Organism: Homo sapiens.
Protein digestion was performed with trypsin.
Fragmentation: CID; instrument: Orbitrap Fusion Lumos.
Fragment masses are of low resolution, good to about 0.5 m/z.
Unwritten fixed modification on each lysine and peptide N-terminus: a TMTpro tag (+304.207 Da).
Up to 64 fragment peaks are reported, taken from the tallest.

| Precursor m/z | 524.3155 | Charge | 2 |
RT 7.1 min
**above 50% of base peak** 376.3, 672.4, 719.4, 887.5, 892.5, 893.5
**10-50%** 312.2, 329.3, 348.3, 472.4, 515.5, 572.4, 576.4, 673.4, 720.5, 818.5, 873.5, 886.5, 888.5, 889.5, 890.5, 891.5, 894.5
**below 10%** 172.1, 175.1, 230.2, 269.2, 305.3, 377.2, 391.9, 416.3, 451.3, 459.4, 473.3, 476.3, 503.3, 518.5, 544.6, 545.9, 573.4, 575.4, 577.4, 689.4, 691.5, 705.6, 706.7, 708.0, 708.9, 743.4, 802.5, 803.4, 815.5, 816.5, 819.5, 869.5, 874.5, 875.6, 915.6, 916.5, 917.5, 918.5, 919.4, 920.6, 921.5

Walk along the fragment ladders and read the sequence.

From precursor m/z 524.3155 and charge 2+, the neutral mass comes to 1046.616 Da.

y ladder, read from the C-terminal end, beginning with water plus a proton (19.018):
y1 175.1: +156.1 = R
y3 329.3: +154.2 = a gap, perhaps G + P
y4 476.3: +147.0 = F
y5 575.4: +99.1 = V
y6 672.4: +97.0 = P
Delta mass, final y ion to intact peptide (MH+): 375.2 = A with the terminal +304.21

b fragments, read from the N-terminus, starting with one proton (1.007):
b1 376.3: +375.3 = A with the terminal +304.21
b2 473.3: +97.0 = P
b3 572.4: +99.1 = V
b4 719.4: +147.0 = F
b6 873.5: +154.1 = a gap, perhaps G + P
Going from the last b ion to the whole peptide (MH+ minus water): 156.1 = R

Reading, N- to C-terminus: APVF[gap 154.1]R (unresolved stretches are given as masses).

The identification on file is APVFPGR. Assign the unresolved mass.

154.1: PG, 154.074 by calculation
The peptide's calculated mass is 1046.620 Da.

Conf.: very high
Peaks accounted for:
y1	175.1
y3	329.3
y4	476.3
y5	575.4
y6	672.4
b1	376.3
b2	473.3
b3	572.4
b4	719.4
b6	873.5
y3-NH3	312.2
y4-NH3	459.4
a1	348.3
a4	691.5
precursor-H2O++	515.5
b1 iso1	377.2
b3 iso1	573.4
y6 iso1	673.4
b4 iso1	720.5
b6 iso1	874.5